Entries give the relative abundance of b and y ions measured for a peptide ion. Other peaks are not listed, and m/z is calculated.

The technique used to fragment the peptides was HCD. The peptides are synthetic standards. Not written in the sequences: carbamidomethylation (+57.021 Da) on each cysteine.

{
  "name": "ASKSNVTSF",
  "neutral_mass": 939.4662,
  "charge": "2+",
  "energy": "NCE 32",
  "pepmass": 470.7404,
  "productMz": [159.076, 166.086, 253.118, 287.171, 294.161, 344.685, 354.166, 374.203, 488.246, 587.315, 688.362, 775.394, 782.404, 869.436],
  "height": [60, 999, 849, 30, 10, 50, 50, 60, 160, 290, 120, 60, 50, 30],
  "annotation": ["b2", "y1", "y2", "b3", "b6²⁺", "b7²⁺", "y3", "b4", "b5", "b6", "b7", "b8", "y7", "y8"]
}

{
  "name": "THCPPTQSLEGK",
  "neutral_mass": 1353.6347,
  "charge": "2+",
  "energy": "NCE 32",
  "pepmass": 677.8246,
  "productMz": [147.113, 204.134, 239.114, 333.177, 399.145, 430.230, 446.261, 455.198, 478.756, 533.293, 558.771, 627.301, 661.352, 762.399, 822.356, 859.452, 909.388, 956.505, 1116.535, 1151.515],
  "height": [20, 100, 949, 40, 609, 10, 20, 10, 40, 50, 40, 40, 20, 30, 10, 140, 20, 999, 360, 30],
  "annotation": ["y1", "y2", "b2", "y3", "b3", "y8²⁺", "y4", "b8²⁺", "y9²⁺", "y5", "y10²⁺", "y11²⁺", "y6", "y7", "b7", "y8", "b8", "y9", "y10", "b10"]
}

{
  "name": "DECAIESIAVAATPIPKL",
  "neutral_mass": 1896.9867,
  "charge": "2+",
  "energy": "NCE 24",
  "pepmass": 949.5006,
  "productMz": [245.077, 260.197, 357.250, 405.107, 470.334, 476.145, 567.386, 589.229, 668.434, 718.271, 739.471, 805.303, 810.508, 827.466, 909.577, 918.387, 980.614, 989.424, 1088.493, 1093.698, 1159.530, 1180.730, 1230.567, 1309.773, 1331.615, 1422.857, 1493.894],
  "height": [40, 40, 999, 150, 20, 370, 420, 270, 380, 150, 200, 100, 400, 20, 230, 80, 490, 180, 140, 120, 100, 200, 70, 250, 70, 50, 10],
  "annotation": ["b2", "y2", "y3", "b3", "y4", "b4", "y5", "b5", "y6", "b6", "y7", "b7", "y8", "y16²⁺", "y9", "b8", "y10", "b9", "b10", "y11", "b11", "y12", "b12", "y13", "b13", "y14", "y15"]
}

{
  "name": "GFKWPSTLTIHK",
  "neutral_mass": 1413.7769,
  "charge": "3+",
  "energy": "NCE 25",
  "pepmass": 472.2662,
  "productMz": [147.113, 205.097, 249.655, 260.139, 284.172, 306.197, 308.666, 333.192, 352.182, 356.721, 397.256, 402.706, 448.764, 459.248, 498.303, 509.771, 519.271, 541.803, 605.851, 611.388, 616.324, 634.843, 679.385, 703.356, 712.435, 799.467, 804.404, 896.520, 917.488, 1082.599, 1131.620],
  "height": [173, 143, 112, 10, 265, 224, 133, 122, 102, 143, 163, 61, 184, 41, 999, 31, 275, 265, 489, 560, 41, 51, 41, 112, 449, 122, 245, 173, 20, 20, 20],
  "annotation": ["y1", "b2", "y4²⁺", "b4²⁺", "y2", "y5²⁺", "b5²⁺", "b3", "b6²⁺", "y6²⁺", "y3", "b7²⁺", "y8²⁺", "b8²⁺", "y4", "b9²⁺", "b4", "y9²⁺", "y10²⁺", "y5", "b5", "b11²⁺", "y11²⁺", "b6", "y6", "y7", "b7", "y8", "b8", "y9", "b10"]
}

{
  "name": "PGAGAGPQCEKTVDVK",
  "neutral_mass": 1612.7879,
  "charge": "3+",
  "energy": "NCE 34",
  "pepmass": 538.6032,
  "productMz": [147.113, 155.081, 226.119, 246.181, 283.140, 354.177, 361.208, 411.199, 460.277, 489.750, 508.251, 553.779, 561.324, 577.767, 602.306, 627.301, 630.816, 636.310, 666.335, 684.814, 689.419, 694.846, 730.364, 758.875, 796.341, 818.462, 925.383, 978.492, 1053.478, 1106.551, 1203.604, 1260.625],
  "height": [450, 380, 240, 999, 130, 150, 110, 160, 50, 20, 30, 20, 100, 60, 180, 30, 290, 100, 90, 280, 60, 190, 130, 330, 30, 60, 60, 110, 20, 20, 50, 50],
  "annotation": ["y1", "b2", "b3", "y2", "b4", "b5", "y3", "b6", "y4", "y8²⁺", "b7", "y9²⁺", "y5", "b12²⁺", "y10²⁺", "b13²⁺", "y11²⁺", "b8", "y12²⁺", "b14²⁺", "y6", "y13²⁺", "y14²⁺", "y15²⁺", "b9", "y7", "b10", "y8", "b11", "y9", "y10", "y11"]
}